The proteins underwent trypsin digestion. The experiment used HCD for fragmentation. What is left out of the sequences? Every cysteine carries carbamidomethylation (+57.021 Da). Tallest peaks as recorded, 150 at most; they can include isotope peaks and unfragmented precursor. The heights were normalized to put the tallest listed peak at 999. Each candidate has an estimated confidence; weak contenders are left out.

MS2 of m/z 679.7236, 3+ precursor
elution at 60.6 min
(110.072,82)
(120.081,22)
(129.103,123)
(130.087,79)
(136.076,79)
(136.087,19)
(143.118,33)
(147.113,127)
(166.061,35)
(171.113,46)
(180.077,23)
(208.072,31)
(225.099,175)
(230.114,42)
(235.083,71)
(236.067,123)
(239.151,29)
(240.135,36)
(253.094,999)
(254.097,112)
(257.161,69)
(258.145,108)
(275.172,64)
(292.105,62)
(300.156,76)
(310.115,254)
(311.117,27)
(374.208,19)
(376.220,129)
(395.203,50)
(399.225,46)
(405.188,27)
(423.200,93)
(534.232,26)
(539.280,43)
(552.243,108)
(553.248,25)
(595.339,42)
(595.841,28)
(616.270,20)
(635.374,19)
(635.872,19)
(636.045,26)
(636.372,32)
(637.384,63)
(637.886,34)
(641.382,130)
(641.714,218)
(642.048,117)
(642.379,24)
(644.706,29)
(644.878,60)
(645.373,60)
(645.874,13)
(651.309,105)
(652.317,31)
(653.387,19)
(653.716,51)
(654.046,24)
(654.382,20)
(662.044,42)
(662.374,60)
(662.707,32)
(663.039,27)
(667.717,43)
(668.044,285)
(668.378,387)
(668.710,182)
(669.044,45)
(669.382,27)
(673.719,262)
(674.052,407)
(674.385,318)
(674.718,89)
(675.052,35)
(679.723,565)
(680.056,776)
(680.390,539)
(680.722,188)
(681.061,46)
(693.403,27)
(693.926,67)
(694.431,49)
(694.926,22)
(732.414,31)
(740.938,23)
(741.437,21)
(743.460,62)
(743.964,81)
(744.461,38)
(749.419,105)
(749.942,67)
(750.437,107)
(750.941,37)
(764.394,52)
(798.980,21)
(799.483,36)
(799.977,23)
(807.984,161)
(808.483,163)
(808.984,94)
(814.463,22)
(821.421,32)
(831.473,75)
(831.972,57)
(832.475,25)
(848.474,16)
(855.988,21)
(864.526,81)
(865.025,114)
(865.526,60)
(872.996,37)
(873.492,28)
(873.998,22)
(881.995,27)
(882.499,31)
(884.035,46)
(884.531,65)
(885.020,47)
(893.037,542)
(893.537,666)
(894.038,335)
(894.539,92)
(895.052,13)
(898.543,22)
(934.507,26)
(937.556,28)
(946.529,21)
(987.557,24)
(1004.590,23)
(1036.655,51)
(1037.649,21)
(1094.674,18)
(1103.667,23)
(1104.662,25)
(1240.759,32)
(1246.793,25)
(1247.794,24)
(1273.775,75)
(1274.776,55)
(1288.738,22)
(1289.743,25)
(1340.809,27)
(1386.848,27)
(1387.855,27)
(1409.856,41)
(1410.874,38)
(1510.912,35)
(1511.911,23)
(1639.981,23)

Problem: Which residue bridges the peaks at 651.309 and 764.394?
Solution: Subtraction gives 113.085, which matches the residue mass of leucine or isoleucine (L/I) (113.084).

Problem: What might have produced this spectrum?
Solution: {"DHGLEVLGLVRVPLYTQK": "99%"}

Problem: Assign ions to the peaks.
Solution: {"147.113": "y1", "275.172": "y2", "376.220": "y3", "539.280": "y4", "749.419": "y6", "1004.590": "y8", "1103.667": "y9", "1273.775": "y11", "637.384": "y11(2+)", "1386.848": "y12", "693.926": "y12(2+)", "743.460": "y13(2+)", "807.984": "y14(2+)", "864.526": "y15(2+)", "893.037": "y16(2+)", "641.382": "y17(3+)", "253.094": "b2", "310.115": "b3", "423.200": "b4", "552.243": "b5", "651.309": "b6", "764.394": "b7", "821.421": "b8", "934.507": "b9", "595.339": "b11(2+)", "1288.738": "b12", "644.878": "b12(2+)", "693.403": "b13(2+)", "749.942": "b14(2+)", "831.473": "b15(2+)", "881.995": "b16(2+)", "129.103": "y1-H2O", "130.087": "y1-NH3", "257.161": "y2-H2O", "258.145": "y2-NH3", "987.557": "y8-NH3", "798.980": "y14-H2O(2+)", "884.035": "y16-H2O(2+)", "884.531": "y16-NH3(2+)", "235.083": "b2-H2O", "292.105": "b3-H2O", "405.188": "b4-H2O", "534.232": "b5-H2O", "740.938": "b14-H2O(2+)", "872.996": "b16-H2O(2+)", "225.099": "a2", "395.203": "a4", "673.719": "parent-H2O(3+)", "674.052": "parent-NH3(3+)", "679.723": "parent(3+)", "143.118": "GL-CO internal", "171.113": "GL internal", "230.114": "TQ internal", "300.156": "GLE internal", "374.208": "PLY internal", "399.225": "GLEV internal", "110.072": "immonium H", "136.076": "immonium Y", "254.097": "b2+i", "311.117": "b3+i", "553.248": "b5+i", "595.841": "b11(2+)+i", "637.886": "y11(2+)+i", "641.714": "y17(3+)+i", "642.048": "y17(3+)+2i", "642.379": "y17(3+)+3i", "652.317": "b6+i", "674.385": "parent-NH3(3+)+i", "674.718": "parent-NH3(3+)+2i", "675.052": "parent-NH3(3+)+3i", "680.056": "parent(3+)+i", "680.390": "parent(3+)+2i", "680.722": "parent(3+)+3i", "694.431": "y12(2+)+i", "741.437": "b14-H2O(2+)+i", "743.964": "y13(2+)+i", "744.461": "y13(2+)+2i", "750.437": "b14(2+)+i", "750.941": "b14(2+)+2i", "799.483": "y14-H2O(2+)+i", "808.483": "y14(2+)+i", "808.984": "y14(2+)+2i", "831.972": "b15(2+)+i", "832.475": "b15(2+)+2i", "865.025": "y15(2+)+i", "865.526": "y15(2+)+2i", "873.492": "b16-H2O(2+)+i", "873.998": "b16-H2O(2+)+2i", "882.499": "b16(2+)+i", "893.537": "y16(2+)+i", "894.038": "y16(2+)+2i", "894.539": "y16(2+)+3i", "1104.662": "y9+i", "1274.776": "y11+i", "1289.743": "b12+i", "1387.855": "y12+i"}